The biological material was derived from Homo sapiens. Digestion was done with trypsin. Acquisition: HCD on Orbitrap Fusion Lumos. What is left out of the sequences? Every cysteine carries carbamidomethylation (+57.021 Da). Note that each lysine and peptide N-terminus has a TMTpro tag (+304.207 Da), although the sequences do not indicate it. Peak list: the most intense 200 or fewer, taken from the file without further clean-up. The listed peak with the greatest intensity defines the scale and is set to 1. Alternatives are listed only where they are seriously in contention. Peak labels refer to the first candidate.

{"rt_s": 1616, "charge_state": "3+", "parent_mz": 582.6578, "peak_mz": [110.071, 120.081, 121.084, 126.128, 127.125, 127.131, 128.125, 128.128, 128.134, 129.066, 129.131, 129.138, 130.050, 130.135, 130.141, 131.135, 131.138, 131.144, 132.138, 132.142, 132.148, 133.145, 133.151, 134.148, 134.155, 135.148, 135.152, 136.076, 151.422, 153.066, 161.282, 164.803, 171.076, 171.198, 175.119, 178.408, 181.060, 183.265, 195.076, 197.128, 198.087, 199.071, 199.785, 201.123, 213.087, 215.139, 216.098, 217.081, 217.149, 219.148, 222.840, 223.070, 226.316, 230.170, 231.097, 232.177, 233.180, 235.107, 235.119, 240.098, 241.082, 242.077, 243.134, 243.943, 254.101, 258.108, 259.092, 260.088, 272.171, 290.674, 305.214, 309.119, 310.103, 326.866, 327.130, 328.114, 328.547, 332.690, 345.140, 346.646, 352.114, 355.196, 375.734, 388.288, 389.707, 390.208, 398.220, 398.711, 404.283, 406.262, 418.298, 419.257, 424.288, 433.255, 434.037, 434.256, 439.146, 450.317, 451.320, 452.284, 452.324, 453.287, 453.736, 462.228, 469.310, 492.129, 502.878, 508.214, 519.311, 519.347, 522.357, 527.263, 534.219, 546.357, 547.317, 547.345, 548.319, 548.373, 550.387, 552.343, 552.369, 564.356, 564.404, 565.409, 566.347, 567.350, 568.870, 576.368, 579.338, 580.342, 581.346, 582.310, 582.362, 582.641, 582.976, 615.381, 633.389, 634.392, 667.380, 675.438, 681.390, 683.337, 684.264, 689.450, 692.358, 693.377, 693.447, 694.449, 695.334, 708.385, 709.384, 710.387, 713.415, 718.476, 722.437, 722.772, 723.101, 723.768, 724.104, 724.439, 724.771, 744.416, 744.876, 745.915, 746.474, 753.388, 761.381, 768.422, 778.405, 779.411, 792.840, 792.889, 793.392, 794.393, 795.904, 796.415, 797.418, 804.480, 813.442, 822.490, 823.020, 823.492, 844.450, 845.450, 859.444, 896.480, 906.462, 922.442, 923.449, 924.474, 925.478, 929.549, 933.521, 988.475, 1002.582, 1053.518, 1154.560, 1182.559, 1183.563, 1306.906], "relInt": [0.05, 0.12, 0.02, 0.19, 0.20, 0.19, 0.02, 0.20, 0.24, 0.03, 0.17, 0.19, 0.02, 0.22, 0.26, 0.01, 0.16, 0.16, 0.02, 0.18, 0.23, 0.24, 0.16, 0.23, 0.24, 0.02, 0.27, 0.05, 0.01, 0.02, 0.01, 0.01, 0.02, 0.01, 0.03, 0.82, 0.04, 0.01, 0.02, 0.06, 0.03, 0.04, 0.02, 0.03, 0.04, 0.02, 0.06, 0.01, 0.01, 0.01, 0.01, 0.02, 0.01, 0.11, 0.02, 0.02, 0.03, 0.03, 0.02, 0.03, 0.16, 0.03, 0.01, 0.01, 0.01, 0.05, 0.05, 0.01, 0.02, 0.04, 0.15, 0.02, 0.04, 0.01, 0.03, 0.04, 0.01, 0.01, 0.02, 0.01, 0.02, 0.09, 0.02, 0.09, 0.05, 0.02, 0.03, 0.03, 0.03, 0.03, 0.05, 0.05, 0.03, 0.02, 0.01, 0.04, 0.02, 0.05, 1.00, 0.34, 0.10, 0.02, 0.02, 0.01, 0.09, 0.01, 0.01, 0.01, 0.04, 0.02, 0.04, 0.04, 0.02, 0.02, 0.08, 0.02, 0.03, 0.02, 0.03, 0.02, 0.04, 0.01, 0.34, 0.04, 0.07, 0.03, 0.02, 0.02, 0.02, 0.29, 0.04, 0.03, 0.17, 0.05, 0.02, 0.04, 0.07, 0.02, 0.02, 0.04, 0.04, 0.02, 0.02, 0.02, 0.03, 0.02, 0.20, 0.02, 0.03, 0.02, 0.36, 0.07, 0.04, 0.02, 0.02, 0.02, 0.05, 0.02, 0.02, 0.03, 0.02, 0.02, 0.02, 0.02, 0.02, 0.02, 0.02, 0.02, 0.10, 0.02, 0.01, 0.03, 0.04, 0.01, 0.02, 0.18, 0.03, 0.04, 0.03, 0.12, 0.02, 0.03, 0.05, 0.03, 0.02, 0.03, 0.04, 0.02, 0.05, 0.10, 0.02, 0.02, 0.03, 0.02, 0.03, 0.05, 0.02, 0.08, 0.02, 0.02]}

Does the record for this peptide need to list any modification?
No, there is none to report.

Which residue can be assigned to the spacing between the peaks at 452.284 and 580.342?
Gap: 128.058 | Match: glutamine (Q) | Residue mass: 128.059

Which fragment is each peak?
451.320 -> y1+; 564.404 -> y2+; 693.447 -> y3+; 822.490 -> y4+; 452.284 -> b1+; 580.342 -> b2+; 709.384 -> b3+; 796.415 -> b4+; 924.474 -> b5+; 1053.518 -> b6+; 1182.559 -> b7+; 675.438 -> y3-H2O+; 804.480 -> y4-H2O+; 933.521 -> y5-NH3+; 692.358 -> b3-NH3+; 778.405 -> b4-H2O+; 906.462 -> b5-H2O+; 424.288 -> a1+; 552.343 -> a2+; 681.390 -> a3+; 768.422 -> a4+; 896.480 -> a5+; 1154.560 -> a7+; 198.087 -> int SQ-H2O; 199.071 -> int ES-H2O; 215.139 -> int EI-CO; 216.098 -> int SQ; 217.081 -> int ES; 231.097 -> int EE-CO; 240.098 -> int QE-H2O; 241.082 -> int EE-H2O; 243.134 -> int EI; 258.108 -> int QE; 259.092 -> int EE; 327.130 -> int QES-H2O; 345.140 -> int QES; 120.081 -> F immonium; 305.214 -> tag ion; 126.128 -> reporter; 127.125 -> reporter; 127.131 -> reporter; 128.125 -> reporter; 128.128 -> reporter; 128.134 -> reporter; 129.131 -> reporter; 129.138 -> reporter; 130.135 -> reporter; 130.141 -> reporter; 131.135 -> reporter; 131.138 -> reporter; 131.144 -> reporter; 132.138 -> reporter; 132.142 -> reporter; 132.148 -> reporter; 133.145 -> reporter; 133.151 -> reporter; 134.148 -> reporter; 134.155 -> reporter; 135.148 -> reporter; 135.152 -> reporter; 121.084 -> F immonium iso1; 452.324 -> y1+ iso1; 453.287 -> b1+ iso1; 565.409 -> y2+ iso1; 581.346 -> b2+ iso1; 694.449 -> y3+ iso1; 710.387 -> b3+ iso1; 779.411 -> b4-H2O+ iso1; 797.418 -> b4+ iso1; 823.492 -> y4+ iso1; 925.478 -> b5+ iso1; 1183.563 -> b7+ iso1

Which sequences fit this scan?
FQESQEEIK [0.99]

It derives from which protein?
Centromere-associated protein E (CENPE, Q02224), residues 1337 to 1345.

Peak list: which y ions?
y1, y2, y3 and y4.